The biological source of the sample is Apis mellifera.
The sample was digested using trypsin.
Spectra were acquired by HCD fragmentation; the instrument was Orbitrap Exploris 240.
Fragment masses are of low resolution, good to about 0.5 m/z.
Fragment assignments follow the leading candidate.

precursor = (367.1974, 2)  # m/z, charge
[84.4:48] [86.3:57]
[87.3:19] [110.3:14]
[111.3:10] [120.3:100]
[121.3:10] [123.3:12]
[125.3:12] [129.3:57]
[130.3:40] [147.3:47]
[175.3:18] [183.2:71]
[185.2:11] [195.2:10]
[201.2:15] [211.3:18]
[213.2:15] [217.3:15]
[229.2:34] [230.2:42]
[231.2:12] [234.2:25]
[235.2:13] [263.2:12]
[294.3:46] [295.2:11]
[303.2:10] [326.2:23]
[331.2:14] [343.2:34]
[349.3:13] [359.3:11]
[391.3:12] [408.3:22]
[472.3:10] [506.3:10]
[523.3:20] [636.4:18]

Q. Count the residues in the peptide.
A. The peptide is 7 residues long.

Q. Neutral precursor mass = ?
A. It comes to 732.380 Da, via (m/z − 1.00728) × 2.

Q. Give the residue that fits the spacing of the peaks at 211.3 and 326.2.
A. Difference 114.9, in line with aspartate (D) (residue mass 115.0).

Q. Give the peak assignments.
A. 147.3 is y1; 294.3 is y2; 408.3 is y4; 523.3 is y5; 636.4 is y6; 211.3 is b2; 326.2 is b3; 391.3 is y4-NH3; 506.3 is y5-NH3; 183.2 is a2; 86.3 is immonium L/I; 120.3 is immonium F

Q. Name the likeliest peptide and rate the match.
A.
  PIDGGFK [99%]

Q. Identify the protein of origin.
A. F-BAR domain only protein 2 isoform X1 (552221, A0A7M7LPW6), residues 899 to 905; it is shared, with other genes numbering 1.

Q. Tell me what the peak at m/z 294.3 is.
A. m/z 294.3 = y2; the last 2 residues (FK), charge 1+.

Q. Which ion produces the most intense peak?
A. mz=120.3; ion=immonium F; description=the immonium ion of phenylalanine

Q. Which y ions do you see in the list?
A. y1, y2, y4, y5 and y6.